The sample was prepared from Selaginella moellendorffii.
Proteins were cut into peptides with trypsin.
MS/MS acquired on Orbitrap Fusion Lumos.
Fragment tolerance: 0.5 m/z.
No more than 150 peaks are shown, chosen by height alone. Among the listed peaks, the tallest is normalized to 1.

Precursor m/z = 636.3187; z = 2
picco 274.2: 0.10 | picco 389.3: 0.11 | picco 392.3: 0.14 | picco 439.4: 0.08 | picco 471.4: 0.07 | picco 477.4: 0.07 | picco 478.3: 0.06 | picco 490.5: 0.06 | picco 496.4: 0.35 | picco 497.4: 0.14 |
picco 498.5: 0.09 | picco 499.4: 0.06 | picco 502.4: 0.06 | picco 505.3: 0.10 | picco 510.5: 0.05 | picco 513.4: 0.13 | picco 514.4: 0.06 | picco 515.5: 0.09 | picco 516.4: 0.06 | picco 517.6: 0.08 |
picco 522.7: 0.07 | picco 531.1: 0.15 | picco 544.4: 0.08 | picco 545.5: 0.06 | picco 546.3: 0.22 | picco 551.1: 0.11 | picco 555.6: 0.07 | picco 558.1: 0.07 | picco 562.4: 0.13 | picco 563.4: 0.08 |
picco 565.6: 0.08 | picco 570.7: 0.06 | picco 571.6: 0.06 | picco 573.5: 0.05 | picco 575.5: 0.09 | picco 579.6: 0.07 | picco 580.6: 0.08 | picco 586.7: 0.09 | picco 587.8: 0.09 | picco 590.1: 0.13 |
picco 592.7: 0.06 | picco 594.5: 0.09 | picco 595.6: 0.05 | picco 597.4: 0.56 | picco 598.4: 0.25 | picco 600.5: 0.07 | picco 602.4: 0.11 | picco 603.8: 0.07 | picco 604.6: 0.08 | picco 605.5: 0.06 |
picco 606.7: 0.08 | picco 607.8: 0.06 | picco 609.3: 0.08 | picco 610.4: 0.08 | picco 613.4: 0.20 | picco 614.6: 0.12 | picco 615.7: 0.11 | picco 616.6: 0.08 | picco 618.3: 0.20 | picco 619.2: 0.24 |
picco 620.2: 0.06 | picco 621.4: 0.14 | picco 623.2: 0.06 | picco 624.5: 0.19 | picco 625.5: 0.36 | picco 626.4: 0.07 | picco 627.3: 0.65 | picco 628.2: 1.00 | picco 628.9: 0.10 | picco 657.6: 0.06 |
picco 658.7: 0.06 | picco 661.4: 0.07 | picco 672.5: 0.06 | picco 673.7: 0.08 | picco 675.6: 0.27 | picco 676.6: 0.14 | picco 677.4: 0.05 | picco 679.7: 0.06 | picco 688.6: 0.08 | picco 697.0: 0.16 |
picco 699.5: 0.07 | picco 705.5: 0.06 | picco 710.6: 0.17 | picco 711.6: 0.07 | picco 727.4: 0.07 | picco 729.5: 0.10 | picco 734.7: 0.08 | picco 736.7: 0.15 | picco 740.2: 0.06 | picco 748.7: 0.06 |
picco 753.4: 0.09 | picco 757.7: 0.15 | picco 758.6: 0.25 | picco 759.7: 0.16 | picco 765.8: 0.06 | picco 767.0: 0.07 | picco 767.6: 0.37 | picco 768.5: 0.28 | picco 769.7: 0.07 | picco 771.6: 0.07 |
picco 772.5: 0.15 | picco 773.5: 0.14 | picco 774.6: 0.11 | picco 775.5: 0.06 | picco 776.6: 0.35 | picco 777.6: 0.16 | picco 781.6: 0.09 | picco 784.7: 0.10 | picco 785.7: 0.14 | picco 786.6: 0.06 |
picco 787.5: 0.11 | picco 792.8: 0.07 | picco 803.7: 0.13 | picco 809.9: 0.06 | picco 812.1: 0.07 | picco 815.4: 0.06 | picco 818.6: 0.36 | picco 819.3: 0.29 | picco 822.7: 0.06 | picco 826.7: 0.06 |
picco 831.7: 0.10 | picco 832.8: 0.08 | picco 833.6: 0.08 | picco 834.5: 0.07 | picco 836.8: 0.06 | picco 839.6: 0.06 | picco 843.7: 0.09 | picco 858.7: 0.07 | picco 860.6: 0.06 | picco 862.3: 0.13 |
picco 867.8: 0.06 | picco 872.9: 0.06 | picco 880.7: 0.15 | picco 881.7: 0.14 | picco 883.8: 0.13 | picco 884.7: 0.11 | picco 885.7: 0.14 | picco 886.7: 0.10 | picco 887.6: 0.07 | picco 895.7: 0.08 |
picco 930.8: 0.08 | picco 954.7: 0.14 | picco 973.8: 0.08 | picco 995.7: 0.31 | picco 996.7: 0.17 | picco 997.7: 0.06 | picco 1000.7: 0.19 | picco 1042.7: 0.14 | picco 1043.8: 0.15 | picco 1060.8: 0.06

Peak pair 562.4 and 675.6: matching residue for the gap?
Taking the difference yields 113.2, in agreement with leucine or isoleucine (L/I), residue mass 113.1.

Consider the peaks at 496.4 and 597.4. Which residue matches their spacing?
Difference 101.0, in line with threonine (T) (residue mass 101.0).

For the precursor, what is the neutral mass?
Evaluating 2 × (m/z − 1.00728) gives 1270.623 Da.

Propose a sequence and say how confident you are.
IYDLGITGPEGH
How sure: very high, 99%

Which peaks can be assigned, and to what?
b3 392.3 | y4 439.4 | y5 496.4 | y5 isotope 497.4 | b5-H2O 544.4 | b5 562.4 | y6 597.4 | y6 isotope 598.4 | prec-H2O++ 627.3 | b6-H2O 657.6 | b6 675.6 | b6 isotope 676.6 | y7 710.6 | y7 isotope 711.6 | b7-H2O 758.6 | y8 767.6 | b7 776.6 | b7 isotope 777.6 | y9 880.7 | b9 930.8 | y10 995.7 | y10 isotope 996.7

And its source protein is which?
dihydropyrimidinase (SELMODRAFT_423681, D8SMH7), residues 205 to 216; number of other genes with the same peptide: 1.